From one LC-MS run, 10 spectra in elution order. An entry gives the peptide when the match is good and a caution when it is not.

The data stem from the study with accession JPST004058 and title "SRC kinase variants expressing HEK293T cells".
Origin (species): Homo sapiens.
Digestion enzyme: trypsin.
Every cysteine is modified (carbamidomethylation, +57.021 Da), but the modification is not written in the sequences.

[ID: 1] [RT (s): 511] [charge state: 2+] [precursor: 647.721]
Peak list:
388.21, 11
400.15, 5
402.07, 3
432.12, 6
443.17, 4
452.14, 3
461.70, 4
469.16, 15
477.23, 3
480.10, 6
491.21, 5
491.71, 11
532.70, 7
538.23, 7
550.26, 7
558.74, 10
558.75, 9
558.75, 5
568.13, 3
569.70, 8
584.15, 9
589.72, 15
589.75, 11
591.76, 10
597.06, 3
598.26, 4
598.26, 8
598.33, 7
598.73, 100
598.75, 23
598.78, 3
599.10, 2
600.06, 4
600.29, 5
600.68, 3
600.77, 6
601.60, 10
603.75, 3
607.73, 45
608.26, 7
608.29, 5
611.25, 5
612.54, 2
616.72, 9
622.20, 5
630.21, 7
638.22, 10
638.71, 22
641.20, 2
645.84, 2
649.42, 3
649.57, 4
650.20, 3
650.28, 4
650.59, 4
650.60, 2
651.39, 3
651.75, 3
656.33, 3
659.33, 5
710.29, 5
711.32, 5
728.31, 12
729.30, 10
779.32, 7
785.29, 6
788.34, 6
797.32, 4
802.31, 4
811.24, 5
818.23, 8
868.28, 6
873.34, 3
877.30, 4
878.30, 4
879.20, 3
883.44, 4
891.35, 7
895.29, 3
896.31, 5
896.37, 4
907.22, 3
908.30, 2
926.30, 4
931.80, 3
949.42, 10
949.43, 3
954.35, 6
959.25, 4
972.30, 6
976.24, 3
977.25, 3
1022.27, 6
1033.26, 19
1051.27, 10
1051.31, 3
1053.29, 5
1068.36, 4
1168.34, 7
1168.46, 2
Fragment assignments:
mz,ion
388.21,y4
469.16,b3-H3PO4
598.73,precursor-H3PO4++
638.71,precursor-H2O++
710.29,y6-H2O
728.31,y6
797.32,y7-H3PO4
895.29,y7
907.22,b5
976.24,b6-H2O
977.25,b6-H2O iso1
1033.26,b7-H2O
1051.27,b7
Assignment: Y(+79.97)RS(+79.97)PY(+79.97)SGPK
Confidence: possible

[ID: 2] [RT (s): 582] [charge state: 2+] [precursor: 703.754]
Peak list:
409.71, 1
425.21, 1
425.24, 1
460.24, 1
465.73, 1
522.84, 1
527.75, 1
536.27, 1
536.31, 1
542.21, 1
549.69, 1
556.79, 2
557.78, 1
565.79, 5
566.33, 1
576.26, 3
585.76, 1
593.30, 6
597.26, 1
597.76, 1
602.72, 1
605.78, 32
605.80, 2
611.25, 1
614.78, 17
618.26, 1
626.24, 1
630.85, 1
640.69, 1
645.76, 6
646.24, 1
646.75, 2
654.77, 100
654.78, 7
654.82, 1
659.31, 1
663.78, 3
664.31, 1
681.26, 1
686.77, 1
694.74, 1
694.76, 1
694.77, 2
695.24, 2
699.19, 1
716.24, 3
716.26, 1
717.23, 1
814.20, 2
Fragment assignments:
mz,ion
409.71,y7-H3PO4++
425.21,y3
542.21,y8++
593.30,y5
611.25,y9-H2O++
654.77,precursor-H3PO4++
694.74,precursor-H2O++
695.24,precursor-NH3++
716.24,b5-H3PO4
814.20,b5
Assignment: S(+79.97)RS(+79.97)RS(+79.97)PAYSR
Confidence: unlikely

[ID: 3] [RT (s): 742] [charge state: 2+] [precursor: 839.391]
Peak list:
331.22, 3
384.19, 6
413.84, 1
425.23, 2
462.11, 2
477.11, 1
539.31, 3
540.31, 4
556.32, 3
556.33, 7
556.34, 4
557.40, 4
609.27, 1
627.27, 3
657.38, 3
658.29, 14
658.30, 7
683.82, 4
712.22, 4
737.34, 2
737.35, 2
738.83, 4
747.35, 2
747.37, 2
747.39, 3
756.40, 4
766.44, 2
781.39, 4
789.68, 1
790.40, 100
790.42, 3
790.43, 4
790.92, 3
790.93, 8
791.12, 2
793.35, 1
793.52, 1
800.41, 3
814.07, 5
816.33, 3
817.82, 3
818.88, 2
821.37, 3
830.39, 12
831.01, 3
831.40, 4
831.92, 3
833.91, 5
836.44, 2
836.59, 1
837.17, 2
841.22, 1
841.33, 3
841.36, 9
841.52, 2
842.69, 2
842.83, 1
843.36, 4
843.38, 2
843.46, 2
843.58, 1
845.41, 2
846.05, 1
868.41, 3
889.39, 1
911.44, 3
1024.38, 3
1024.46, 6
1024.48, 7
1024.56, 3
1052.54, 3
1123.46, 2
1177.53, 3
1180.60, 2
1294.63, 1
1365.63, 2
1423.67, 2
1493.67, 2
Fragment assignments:
mz,ion
331.22,y2
384.19,b4
539.31,y4-NH3
556.33,y4
609.27,b6-H2O
627.27,b6
657.38,y5
738.83,y12-NH3++
747.35,y12++
790.40,precursor-H3PO4++
830.39,precursor-H2O++
1024.48,b10-H3PO4
1365.63,y11
1493.67,y12
Assignment: SPQANEQS(+79.97)VTPQRR
Confidence: possible
Other possibilities: SPQANEQSVT(+79.97)PQRR - possible
The fragments leave the site open.

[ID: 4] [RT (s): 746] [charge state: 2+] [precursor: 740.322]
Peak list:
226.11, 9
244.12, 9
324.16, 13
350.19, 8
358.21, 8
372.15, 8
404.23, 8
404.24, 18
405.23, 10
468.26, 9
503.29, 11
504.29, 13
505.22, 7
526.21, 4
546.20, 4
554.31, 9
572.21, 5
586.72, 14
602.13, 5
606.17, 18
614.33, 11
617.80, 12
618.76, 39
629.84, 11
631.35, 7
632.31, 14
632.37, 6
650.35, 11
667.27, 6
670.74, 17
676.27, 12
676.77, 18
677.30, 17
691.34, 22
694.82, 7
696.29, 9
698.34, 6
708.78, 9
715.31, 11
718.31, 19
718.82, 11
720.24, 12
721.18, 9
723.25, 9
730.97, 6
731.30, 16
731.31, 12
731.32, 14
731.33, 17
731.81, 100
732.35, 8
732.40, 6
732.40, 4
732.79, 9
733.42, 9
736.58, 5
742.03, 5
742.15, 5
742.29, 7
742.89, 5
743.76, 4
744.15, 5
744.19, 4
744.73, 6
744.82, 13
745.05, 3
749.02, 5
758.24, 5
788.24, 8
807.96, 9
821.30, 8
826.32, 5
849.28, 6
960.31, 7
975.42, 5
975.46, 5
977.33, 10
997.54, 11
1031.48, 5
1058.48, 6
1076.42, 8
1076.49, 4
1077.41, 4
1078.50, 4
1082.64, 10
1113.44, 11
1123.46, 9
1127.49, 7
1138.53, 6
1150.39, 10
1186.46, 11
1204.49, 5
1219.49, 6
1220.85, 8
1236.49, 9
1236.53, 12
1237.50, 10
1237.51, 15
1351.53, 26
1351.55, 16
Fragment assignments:
mz,ion
404.23,y3
503.29,y4
572.21,internal Y(+79.97)TQV
614.33,y5-NH3
618.76,y9++
631.35,y5
667.27,y10-H2O++
676.27,y10++
676.77,y10++ iso1
691.34,precursor-H3PO4++
731.31,precursor-H2O++
731.81,precursor-NH3++
732.40,y6
849.28,b6
960.31,b7-NH3
975.42,y7
977.33,b7
1058.48,y8-H2O
1076.42,b8
1076.49,y8
1186.46,b9-H2O
1204.49,b9
1219.49,y9-NH3
1236.53,y9
1351.53,y10
Assignment: KN(+0.98)CTY(+79.97)TQVQTR
Confidence: likely

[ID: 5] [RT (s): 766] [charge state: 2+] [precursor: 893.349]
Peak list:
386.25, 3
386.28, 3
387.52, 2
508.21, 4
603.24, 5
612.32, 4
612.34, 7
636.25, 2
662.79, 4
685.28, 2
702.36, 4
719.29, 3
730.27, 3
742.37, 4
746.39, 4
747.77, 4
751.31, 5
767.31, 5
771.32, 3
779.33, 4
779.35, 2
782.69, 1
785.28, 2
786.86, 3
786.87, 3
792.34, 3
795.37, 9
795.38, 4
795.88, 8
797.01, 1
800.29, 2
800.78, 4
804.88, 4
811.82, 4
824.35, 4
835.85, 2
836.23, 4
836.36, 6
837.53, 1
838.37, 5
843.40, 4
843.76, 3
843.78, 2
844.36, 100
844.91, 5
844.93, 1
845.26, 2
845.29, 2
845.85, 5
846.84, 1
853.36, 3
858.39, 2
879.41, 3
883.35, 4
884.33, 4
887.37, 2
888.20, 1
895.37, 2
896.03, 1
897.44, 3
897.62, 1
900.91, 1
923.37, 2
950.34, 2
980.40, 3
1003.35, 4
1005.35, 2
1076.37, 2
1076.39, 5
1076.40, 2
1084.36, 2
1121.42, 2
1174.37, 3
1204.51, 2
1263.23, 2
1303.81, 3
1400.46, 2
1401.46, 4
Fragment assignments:
mz,ion
386.25,y4
612.34,y6
751.31,y14-H3PO4++
771.32,b15-H3PO4++
779.33,y7
800.29,y14++
836.36,y8
844.36,precursor-H3PO4++
884.33,precursor-H2O++
950.34,b8
1003.35,y9
1076.39,b10-H3PO4
1174.37,b10
1400.46,b12
Assignment: VSS(+79.97)SRSVS(+79.97)GS(+79.97)PEPAAK
Confidence: unlikely
Other possibilities: VSSSRS(+79.97)VS(+79.97)GS(+79.97)PEPAAK - unlikely; VSSS(+79.97)RSVS(+79.97)GS(+79.97)PEPAAK - unlikely; VSS(+79.97)SRS(+79.97)VSGS(+79.97)PEPAAK - unlikely
The fragments leave the site open.

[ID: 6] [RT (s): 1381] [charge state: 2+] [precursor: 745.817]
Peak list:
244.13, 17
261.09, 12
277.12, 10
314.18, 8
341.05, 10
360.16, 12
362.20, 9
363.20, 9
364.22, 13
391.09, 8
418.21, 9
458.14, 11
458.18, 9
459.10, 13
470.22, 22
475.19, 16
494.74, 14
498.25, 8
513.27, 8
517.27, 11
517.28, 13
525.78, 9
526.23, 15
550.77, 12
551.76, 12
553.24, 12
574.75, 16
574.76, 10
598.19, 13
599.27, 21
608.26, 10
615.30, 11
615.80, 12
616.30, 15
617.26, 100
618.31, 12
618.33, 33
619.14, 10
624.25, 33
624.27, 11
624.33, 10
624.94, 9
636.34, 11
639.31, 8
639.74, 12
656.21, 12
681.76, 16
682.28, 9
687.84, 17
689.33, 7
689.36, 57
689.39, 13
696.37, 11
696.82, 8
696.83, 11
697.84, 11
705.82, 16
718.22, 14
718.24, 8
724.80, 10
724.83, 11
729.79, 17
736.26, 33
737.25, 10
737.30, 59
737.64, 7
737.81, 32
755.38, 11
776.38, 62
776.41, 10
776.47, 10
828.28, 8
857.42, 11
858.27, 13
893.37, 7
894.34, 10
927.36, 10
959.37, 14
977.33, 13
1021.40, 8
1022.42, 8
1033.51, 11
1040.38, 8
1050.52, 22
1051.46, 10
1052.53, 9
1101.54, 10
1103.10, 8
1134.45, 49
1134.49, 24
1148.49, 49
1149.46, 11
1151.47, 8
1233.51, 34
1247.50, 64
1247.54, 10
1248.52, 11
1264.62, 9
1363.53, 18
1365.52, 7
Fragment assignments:
mz,ion
391.09,y2
418.21,b7-NH3++
470.22,b4
550.77,b9++
599.27,b5
615.30,b10++
615.80,b10++ iso1
616.30,b10++ iso2
624.25,y9++
681.76,y10++
696.83,precursor-H3PO4++
718.24,y5-H2O
736.26,y5
737.30,precursor-NH3++
755.38,b6
1021.40,y7
1247.50,y9
Assignment: KDPEERPTFEY(+79.97)
Confidence: confident

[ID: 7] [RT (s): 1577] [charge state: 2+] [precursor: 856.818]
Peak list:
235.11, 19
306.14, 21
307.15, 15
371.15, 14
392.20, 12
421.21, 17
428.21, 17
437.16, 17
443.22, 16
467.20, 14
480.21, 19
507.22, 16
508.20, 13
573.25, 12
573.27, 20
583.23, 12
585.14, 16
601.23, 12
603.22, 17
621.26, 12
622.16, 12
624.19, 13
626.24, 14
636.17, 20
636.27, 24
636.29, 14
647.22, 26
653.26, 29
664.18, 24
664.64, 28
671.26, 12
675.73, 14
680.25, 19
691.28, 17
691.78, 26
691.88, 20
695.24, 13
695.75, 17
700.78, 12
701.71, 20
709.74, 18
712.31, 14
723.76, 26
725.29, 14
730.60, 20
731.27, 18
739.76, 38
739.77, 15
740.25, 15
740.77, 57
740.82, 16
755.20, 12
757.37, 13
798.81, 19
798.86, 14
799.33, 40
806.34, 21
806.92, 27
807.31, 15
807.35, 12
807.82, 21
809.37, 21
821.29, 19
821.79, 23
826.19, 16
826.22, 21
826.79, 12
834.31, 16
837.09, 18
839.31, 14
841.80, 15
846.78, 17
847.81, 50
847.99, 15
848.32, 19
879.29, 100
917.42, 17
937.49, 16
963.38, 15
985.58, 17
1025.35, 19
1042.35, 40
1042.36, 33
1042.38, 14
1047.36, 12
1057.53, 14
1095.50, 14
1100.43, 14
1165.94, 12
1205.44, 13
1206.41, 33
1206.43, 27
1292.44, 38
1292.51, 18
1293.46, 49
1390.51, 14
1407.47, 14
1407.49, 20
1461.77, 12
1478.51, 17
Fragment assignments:
mz,ion
235.11,b2
306.14,b3
392.20,y4
437.16,internal YADS
480.21,a5
507.22,y5
508.20,b5
603.22,y9++
636.27,y6
653.26,b6-H2O
671.26,b6
695.24,y11-H2O++
695.75,y11-H2O++ iso1
739.76,y12++
807.82,precursor-H3PO4++
821.29,y13++
821.79,y13++ iso1
847.81,precursor-H2O++
879.29,y7
1025.35,y8-NH3
1042.36,y8
1205.44,y9
1206.41,b9
1292.44,y10
1407.49,y11
1478.51,y12
Assignment: AYADSYYY(+79.97)EDGGMK
Confidence: possible
Other possibilities: AYADSYY(+79.97)YEDGGMK - possible
The fragments leave the site open.

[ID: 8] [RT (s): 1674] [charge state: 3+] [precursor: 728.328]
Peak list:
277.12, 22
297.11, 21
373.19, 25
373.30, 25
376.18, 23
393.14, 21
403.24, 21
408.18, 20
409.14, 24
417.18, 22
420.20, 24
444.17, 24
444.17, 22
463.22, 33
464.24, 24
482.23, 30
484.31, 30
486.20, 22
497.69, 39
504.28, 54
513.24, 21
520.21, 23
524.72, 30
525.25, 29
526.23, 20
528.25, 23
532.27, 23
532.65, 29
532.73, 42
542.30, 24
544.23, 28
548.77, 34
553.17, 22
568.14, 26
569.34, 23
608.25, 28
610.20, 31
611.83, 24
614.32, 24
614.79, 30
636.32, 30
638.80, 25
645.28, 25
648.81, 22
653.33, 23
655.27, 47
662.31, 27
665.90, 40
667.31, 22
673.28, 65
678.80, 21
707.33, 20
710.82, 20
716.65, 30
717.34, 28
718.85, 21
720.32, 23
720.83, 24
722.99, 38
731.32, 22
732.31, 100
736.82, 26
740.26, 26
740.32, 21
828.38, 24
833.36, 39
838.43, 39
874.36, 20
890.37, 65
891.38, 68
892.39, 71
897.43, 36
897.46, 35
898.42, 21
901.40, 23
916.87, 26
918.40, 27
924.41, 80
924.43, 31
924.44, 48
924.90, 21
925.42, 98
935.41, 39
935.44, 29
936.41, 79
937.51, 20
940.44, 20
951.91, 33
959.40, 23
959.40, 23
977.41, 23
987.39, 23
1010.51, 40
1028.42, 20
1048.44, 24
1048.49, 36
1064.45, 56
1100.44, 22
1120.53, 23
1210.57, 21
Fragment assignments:
mz,ion
408.18,y6-H2O++
417.18,y6++
532.73,y9++
645.28,y4
732.31,y5
833.36,y6
890.37,y7
891.38,y7 iso1
892.39,y7 iso2
901.40,y16-H2O++
918.40,b8-NH3
935.41,b8
951.91,y17-H2O++
959.40,y8-H2O
977.41,y8
1048.49,b9
1064.45,y9
Assignment: YVTQGQEEIASSGTSY(+79.97)LNR
Confidence: probable

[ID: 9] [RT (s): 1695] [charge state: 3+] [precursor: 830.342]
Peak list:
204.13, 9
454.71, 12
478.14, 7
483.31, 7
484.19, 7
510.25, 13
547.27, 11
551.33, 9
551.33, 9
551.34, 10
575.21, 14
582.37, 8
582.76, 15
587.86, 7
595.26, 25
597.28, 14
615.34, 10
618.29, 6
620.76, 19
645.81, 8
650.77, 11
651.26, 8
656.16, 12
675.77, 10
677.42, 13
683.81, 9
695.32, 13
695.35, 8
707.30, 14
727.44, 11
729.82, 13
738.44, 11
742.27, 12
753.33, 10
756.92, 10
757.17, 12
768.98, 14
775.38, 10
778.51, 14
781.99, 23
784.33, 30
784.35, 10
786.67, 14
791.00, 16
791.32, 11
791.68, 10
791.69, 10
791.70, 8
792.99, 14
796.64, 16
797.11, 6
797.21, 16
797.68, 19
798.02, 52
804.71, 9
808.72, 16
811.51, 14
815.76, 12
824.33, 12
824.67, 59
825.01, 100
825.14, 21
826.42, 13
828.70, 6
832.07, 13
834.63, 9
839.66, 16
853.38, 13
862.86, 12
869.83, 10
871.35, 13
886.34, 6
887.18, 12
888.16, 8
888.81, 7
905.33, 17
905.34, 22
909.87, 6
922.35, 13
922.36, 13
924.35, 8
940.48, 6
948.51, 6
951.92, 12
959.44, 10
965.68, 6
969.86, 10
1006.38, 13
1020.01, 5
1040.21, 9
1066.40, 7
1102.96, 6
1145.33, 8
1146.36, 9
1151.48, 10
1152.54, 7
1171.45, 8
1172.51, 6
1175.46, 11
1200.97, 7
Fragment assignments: none
Assignment: unidentified

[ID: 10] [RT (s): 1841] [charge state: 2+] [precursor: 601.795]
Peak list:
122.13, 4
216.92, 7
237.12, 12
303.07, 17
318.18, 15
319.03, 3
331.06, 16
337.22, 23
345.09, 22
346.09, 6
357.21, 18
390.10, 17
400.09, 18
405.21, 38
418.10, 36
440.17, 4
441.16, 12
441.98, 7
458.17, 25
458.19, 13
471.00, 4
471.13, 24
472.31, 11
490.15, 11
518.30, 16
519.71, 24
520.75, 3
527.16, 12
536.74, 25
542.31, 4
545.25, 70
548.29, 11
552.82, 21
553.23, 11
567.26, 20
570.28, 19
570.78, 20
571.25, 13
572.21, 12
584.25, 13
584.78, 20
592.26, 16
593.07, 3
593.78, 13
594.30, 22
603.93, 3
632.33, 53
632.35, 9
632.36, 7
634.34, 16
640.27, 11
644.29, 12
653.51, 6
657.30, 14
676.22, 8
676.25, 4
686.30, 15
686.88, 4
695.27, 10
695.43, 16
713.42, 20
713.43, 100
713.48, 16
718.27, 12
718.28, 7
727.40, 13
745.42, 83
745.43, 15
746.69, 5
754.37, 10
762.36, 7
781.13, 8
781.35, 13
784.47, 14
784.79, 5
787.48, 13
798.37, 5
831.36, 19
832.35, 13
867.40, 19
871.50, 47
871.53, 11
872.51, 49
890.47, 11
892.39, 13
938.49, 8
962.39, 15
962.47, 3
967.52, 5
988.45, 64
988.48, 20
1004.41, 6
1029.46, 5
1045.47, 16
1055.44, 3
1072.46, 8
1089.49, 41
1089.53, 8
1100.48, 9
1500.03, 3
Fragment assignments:
mz,ion
318.18,y3
405.21,y4
458.17,b3
518.30,y5
536.74,y9-NH3++
545.25,y9++
552.82,precursor-H3PO4++
571.25,b4
572.21,internal TY(+79.97)LN
584.25,internal Y(+79.97)LNL
632.33,y6
727.40,y7-H2O
745.42,y7
781.35,b6-NH3
798.37,b6
867.40,b7-H2O
988.45,y8
1072.46,y9-NH3
1089.49,y9
Assignment: LTY(+79.97)LNLSGNK
Confidence: confident